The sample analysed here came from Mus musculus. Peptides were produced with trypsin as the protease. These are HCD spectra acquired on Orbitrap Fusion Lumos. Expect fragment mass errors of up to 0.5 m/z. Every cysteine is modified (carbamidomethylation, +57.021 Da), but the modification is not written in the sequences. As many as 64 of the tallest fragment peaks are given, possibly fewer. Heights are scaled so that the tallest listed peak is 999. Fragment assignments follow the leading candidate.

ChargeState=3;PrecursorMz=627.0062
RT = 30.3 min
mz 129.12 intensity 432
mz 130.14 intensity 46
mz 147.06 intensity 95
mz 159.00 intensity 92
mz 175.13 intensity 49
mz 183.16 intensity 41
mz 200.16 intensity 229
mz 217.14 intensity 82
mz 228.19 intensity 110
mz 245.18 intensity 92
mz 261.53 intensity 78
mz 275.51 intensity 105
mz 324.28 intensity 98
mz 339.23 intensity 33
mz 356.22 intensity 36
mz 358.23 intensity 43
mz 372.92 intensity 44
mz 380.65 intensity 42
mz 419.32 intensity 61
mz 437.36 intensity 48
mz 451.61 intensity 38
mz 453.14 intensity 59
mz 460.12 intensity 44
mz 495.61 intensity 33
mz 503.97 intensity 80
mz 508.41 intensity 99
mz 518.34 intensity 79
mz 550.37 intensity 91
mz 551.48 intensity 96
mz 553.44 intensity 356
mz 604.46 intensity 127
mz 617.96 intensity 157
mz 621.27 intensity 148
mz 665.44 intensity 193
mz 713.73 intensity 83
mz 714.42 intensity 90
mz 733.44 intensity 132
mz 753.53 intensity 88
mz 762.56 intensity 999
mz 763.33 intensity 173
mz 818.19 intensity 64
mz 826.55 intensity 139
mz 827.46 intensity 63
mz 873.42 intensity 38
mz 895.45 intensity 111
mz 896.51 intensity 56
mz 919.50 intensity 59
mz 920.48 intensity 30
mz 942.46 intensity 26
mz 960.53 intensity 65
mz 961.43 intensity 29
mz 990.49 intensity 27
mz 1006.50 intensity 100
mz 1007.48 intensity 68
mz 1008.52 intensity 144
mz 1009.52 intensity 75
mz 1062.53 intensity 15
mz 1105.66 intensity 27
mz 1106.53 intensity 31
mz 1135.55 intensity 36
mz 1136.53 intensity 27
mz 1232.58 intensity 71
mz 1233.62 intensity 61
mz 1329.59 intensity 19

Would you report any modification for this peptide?
None to report.

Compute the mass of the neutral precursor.
Evaluating 3 × (m/z − 1.00728) gives 1877.997 Da.

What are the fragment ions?
762.56 y14++, 129.12 y1-H2O, 200.16 a2, 665.44 y12++, 621.27 p-H2O+++, 826.55 y15++, 733.44 y7, 228.19 b2, 1006.50 y9, 324.28 b6++, 551.48 y15+++, 147.06 y1, 159.00 W immonium, 550.37 b5, 753.53 y14-H2O++, 713.73 y13++, 503.97 y9++, 518.34 y5, 1232.58 y11, 1007.48 y9 iso1, 960.53 b9, 1233.62 y11 iso1, 419.32 y4, 919.50 y8, 437.36 b8++, 372.92 b7++, 873.42 b8, 356.22 b3, 1135.55 y10, 339.23 b3-NH3, 920.48 y8 iso1, 961.43 b9 iso1, 1136.53 y10 iso1, 942.46 b9-H2O, 1329.59 y12

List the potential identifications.
NLKPPPPESWNTVSGKK, almost certain, 99%

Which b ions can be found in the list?
b2, b3, b5, b6, b7, b8 and b9.

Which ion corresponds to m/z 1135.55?
The m/z 1135.55 peak is y10, meaning the last 10 residues (ESWNTVSGKK), charge 1+.

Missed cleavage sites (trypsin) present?
Count: 1. Location: after K16.

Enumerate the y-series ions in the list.
y1, y4, y5, y7, y8, y9, y10, y11, y12, y13, y14 and y15.